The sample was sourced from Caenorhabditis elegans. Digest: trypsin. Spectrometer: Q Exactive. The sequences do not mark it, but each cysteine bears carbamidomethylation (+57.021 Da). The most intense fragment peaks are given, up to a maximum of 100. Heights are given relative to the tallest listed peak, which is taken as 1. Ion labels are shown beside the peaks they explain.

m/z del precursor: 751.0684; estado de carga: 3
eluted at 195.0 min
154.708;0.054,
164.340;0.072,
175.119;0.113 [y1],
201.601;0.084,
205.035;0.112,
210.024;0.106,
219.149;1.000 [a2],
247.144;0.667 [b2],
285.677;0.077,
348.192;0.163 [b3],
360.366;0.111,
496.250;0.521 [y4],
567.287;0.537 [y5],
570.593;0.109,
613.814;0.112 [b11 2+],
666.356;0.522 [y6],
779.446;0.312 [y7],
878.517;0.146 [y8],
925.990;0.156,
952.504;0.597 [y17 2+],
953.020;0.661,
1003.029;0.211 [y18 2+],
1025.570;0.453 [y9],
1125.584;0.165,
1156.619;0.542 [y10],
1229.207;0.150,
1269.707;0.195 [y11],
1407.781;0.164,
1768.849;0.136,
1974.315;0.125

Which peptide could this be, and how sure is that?
FVTPATIDHLMFVLVAGYTR (confident)

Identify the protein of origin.
Piwi domain-containing protein (csr-1, H2KZD5), residues 590 to 609.

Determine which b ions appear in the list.
b2, b3 and b11.

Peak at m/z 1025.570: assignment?
Peak m/z 1025.570 -> y9: the last 9 residues (FVLVAGYTR), charge 1+.